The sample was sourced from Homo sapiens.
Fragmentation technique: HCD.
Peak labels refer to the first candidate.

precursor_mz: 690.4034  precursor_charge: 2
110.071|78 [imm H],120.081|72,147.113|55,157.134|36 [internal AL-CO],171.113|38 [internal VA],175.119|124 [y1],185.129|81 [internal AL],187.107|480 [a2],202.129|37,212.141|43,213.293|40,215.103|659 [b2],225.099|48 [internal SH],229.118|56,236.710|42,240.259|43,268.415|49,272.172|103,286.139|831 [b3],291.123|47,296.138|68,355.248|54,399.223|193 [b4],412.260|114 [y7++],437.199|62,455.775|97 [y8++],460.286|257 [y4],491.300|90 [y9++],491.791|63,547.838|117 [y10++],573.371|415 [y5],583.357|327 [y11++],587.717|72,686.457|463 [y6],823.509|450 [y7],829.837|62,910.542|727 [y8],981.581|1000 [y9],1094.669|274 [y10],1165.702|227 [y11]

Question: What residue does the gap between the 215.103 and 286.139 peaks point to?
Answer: The step is 71.036; alanine (A) has residue mass 71.037 and matches it.

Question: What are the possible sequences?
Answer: DVALASHILTALR
Reliability: 99%

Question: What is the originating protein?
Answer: DNA fragmentation factor subunit alpha (DFFA, O00273), residues 234 to 246.

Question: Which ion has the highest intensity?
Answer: For m/z 981.581, the assignment is y9: the last 9 residues (ASHILTALR), charge 1+.

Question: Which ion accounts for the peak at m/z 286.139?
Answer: You are looking at b3 at m/z 286.139, which corresponds to the first 3 residues (DVA), charge 1+.